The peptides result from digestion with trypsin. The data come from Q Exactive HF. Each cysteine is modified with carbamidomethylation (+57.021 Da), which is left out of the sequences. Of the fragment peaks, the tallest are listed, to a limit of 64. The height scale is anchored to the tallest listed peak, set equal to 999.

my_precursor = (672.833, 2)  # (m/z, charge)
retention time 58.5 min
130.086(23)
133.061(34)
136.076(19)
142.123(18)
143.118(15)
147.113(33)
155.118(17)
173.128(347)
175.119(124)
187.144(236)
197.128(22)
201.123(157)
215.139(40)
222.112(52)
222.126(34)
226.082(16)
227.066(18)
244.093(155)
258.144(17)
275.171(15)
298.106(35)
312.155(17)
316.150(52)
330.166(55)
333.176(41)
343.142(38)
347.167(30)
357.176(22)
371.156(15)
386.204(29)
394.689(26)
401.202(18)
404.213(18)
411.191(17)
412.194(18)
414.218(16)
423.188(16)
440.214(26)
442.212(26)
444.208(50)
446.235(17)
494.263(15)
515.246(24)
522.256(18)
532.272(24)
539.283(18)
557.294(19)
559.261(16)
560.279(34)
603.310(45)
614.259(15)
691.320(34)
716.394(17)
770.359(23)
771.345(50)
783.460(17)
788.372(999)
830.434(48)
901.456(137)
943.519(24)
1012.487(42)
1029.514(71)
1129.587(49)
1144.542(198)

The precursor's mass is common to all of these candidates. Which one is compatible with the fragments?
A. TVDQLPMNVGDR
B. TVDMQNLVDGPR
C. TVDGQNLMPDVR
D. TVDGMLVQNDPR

TVDQLPMNVGDR, choice A. Counting the matched b and y ions gives 14 for A, 6 for B, 5 for C and 5 for D.

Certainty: very high, 99%
Matched peaks:
- 173.13: a2
- 175.12: y1
- 201.12: b2
- 244.09: int. DQ
- 316.15: b3
- 343.14: int. PMN
- 347.17: y3
- 357.18: int. DQL
- 394.69: y7²⁺
- 442.21: int. PMNV
- 444.21: b4
- 446.24: y4
- 539.28: b5-H2O
- 557.29: b5
- 560.28: y5
- 614.26: int. PMNVGD
- 691.32: y6
- 770.36: y7-H2O
- 771.35: y7-NH3
- 788.37: y7
- 901.46: y8
- 1012.49: y9-NH3
- 1029.51: y9
- 1144.54: y10